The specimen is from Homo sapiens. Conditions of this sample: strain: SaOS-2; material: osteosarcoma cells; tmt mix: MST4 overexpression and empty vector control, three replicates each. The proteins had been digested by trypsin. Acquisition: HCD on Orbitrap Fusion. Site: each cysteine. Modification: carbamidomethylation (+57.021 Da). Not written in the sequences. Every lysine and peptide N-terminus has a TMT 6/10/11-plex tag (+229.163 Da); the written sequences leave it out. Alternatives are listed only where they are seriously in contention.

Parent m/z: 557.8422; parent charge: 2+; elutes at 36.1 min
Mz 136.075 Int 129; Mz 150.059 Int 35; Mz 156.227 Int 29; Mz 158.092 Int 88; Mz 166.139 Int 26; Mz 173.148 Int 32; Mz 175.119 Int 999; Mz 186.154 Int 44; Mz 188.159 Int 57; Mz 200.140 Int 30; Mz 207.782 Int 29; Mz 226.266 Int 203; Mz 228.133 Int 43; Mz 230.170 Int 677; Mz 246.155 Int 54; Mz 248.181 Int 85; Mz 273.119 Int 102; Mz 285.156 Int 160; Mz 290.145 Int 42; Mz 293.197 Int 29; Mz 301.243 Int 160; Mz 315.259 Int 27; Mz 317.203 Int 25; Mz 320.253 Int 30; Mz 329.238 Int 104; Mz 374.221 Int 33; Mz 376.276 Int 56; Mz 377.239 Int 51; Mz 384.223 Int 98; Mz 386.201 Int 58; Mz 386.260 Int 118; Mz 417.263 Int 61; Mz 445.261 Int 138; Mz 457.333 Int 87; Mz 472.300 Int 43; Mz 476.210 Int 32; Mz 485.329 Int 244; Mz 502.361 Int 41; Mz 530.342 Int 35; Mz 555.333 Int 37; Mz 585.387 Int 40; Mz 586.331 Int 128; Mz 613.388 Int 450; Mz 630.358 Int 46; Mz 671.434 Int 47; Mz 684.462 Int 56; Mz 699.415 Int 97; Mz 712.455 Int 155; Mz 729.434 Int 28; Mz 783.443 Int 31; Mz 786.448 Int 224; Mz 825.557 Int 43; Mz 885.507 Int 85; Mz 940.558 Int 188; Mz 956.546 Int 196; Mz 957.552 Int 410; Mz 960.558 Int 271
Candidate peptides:
* VGVQVLDR (0.99)
Formula: C46[13C]4H88N13[15N]O14 | Precursor error: -0.9 ppm | Explained intensity: 61% | Bond coverage: 7 of 7 | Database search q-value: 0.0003 | Protein's organism: Homo sapiens | Order taken from the database: none
Peak assignments:
175.119  y1
290.145  y2
630.358  y5
729.434  y6
786.448  y7
329.238  b1
386.260  b2
485.329  b3
613.388  b4
712.455  b5
940.558  b7
158.092  y1-NH3
273.119  y2-NH3
386.201  y3-NH3
301.243  a1
457.333  a3
684.462  a5
200.140  int. VQ-CO
228.133  int. VQ
285.156  int. GVQ
384.223  int. GVQV
230.170  intact tag